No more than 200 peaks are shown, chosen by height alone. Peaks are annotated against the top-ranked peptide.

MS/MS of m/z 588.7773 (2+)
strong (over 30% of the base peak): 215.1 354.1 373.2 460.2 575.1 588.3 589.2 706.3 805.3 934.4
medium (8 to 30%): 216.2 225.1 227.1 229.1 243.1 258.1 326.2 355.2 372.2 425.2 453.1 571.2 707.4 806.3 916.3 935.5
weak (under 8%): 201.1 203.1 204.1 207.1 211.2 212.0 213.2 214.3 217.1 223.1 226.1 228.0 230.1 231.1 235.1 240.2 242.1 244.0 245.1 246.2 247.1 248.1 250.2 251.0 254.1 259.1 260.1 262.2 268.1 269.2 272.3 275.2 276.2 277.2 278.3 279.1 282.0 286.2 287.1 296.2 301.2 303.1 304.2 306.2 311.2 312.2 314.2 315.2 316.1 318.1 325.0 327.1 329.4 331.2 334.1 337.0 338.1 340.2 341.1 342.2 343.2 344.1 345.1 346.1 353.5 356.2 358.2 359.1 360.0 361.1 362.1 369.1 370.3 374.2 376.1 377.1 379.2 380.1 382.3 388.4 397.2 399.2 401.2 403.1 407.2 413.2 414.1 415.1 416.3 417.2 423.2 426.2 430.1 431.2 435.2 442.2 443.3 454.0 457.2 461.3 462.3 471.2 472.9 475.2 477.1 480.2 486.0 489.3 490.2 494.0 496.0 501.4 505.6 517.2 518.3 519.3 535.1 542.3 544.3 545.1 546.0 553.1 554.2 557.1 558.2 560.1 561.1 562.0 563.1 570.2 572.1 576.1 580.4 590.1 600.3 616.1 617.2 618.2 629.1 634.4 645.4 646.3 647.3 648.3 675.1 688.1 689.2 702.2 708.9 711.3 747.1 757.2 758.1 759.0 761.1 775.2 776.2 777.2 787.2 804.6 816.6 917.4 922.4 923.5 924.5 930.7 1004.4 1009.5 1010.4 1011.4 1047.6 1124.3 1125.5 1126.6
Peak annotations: 276.2 [y2 +EK], 373.2 [y3 +P], 460.2 [y4 +S], 575.1 [y5 +D], 706.3 [y6 +M], 805.3 [y7 +V], 934.4 [y8 +E], 243.1 [b2 +EL], 372.2 [b3 +E], 471.2 [b4 +V], 258.1 [y2-H2O], 442.2 [y4-H2O], 916.3 [y8-H2O], 225.1 [b2-H2O], 453.1 [b4-H2O], 215.1 [a2], 354.1 [b3-H2O or y6++], 374.2 [y3 M+1], 454.0 [b4-H2O M+1], 461.3 [y4 M+1], 576.1 [y5 M+1], 707.4 [y6 M+1], 806.3 [y7 M+1], 935.5 [y8 M+1]
Best hit: ELEVMDSPEK
Match probability: 99%
Mods: none; Mass error: +1.7 ppm; Intensity explained: 43%; Bond coverage: 7 of 9; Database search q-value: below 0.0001; Protein match: Probable xanthine dehydrogenase subunit D (pucD, O32144); Species: Bacillus subtilis; Measured neutral mass: 1175.540 Da; Order not shown by the fragments: E1-L2, E9-K10

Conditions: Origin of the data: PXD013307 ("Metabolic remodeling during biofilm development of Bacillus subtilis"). The specimen is from Bacillus subtilis subsp. subtilis NCIB 3610 = ATCC 6051 = DSM 10. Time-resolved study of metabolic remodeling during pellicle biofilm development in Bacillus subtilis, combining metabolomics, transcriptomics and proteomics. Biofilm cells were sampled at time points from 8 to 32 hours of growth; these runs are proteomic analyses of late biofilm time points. Sample conditions: strain: NCIB 3610; material: pellicle biofilm cells; time: 32 h. Protease: trypsin. Frag. method: HCD. Fragments were measured at unit resolution, so match them within 0.5 m/z.